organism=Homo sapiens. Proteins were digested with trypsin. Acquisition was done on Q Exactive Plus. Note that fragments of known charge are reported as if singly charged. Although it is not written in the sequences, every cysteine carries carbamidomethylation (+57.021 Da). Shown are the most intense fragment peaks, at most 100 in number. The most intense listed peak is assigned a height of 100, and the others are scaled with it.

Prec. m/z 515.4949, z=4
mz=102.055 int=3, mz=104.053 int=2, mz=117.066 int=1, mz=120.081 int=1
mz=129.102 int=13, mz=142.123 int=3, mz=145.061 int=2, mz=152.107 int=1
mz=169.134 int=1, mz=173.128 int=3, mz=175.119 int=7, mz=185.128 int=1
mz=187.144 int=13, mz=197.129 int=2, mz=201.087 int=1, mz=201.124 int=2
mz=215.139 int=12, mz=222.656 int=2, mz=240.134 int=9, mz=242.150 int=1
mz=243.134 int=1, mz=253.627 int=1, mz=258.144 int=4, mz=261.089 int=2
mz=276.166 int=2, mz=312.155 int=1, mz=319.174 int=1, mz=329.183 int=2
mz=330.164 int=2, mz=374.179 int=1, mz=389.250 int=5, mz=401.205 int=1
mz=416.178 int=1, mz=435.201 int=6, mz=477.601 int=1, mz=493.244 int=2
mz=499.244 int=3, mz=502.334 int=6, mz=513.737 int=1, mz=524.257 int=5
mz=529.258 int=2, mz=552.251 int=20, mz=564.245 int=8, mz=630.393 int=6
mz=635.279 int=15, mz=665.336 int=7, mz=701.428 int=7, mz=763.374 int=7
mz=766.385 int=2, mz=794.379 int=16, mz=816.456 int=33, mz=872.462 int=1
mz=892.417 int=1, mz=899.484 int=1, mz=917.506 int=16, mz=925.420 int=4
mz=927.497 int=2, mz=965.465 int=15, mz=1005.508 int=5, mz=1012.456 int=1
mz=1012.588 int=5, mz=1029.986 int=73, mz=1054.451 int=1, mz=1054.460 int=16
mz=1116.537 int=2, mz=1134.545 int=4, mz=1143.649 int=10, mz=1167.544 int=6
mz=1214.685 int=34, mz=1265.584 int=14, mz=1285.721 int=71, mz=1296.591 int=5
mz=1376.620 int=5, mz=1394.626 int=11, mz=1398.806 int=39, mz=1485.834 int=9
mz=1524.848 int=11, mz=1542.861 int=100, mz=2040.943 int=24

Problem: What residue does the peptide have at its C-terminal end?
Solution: Arginine (R).

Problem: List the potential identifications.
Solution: EREHLEMELEKAEMER
Match confidence: firm

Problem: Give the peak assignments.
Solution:
  175.119 y1
  435.201 y3
  564.245 y4
  635.279 y5
  763.374 y6
  892.417 y7
  1005.508 y8
  1134.545 y9
  1265.584 y10
  1394.626 y11
  965.465 y15 2+
  552.251 b4
  665.336 b5
  794.379 b6
  925.420 b7
  1054.460 b8
  1167.544 b9
  1296.591 b10
  499.244 b12 3+
  1116.537 y9-H2O
  1376.620 y11-H2O
  102.055 a1
  524.257 a4
  766.385 a6
  1029.986 parent 2+
  329.183 int EKA
  104.053 imm(M)

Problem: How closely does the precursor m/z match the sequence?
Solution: Expected m/z 515.4950; deviation -0.3 ppm.

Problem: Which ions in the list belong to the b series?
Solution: b4, b5, b6, b7, b8, b9, b10 and b12.

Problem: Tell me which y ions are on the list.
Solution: y1, y3, y4, y5, y6, y7, y8, y9, y10, y11 and y15.

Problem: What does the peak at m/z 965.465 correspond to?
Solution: At m/z 965.465: y15 2+, corresponding to the last 15 residues (REHLEMELEKAEMER), charge 2+.